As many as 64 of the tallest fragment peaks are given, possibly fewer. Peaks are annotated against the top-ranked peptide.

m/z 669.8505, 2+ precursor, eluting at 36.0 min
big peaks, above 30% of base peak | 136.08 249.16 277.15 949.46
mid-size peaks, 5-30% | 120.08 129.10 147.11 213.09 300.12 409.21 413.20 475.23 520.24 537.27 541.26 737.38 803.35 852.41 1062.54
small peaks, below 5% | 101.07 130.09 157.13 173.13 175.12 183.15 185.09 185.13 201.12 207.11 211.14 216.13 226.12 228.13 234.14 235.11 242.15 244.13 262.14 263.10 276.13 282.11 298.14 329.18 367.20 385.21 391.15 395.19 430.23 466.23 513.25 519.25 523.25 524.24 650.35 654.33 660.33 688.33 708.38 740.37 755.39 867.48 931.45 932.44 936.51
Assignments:
  147.11 y1
  262.14 y2
  409.21 y3
  537.27 y4
  650.35 y5
  737.38 y6
  852.41 y7
  949.46 y8
  475.23 y8++
  1062.54 y9
  277.15 b2
  129.10 y1-H2O
  130.09 y1-NH3
  244.13 y2-H2O
  519.25 y4-H2O
  520.24 y4-NH3
  931.45 y8-H2O
  932.44 y8-NH3
  466.23 y8-H2O++
  249.16 a2
  173.13 int(SL-CO)
  183.15 int(IP-CO)
  185.09 int(PD-CO)
  201.12 int(SL)
  211.14 int(IP)
  213.09 int(PD)
  235.11 int(FD-CO)
  242.15 int(LQ)
  263.10 int(FD)
  276.13 int(QF)
  282.11 int(PDS-H2O)
  300.12 int(PDS)
  329.18 int(SLQ)
  413.20 int(IPDS)
  541.26 int(PDSLQ)
  688.33 int(PDSLQF)
  101.07 immonium Q
  120.08 immonium F
  136.08 immonium Y
Candidate peptides:
  YIIPDSLQFDK: high, 99%
Modified residues: none | Molecular formula: C63H95N13O19 | Calculated monoisotopic mass: 1337.6867 Da | Precursor mass error: -0.2 ppm | Matched intensity: 87% | Bond coverage: 9 of 10

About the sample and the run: The biological material was derived from Saccharomyces cerevisiae. Peptides analysed by nano-LC-MS/MS with HCD on an Orbitrap (Q Exactive). Recorded for this sample: material: purified Dot1p protein (gel band). Proteolysis: trypsin. Spectra were acquired on Q Exactive HF.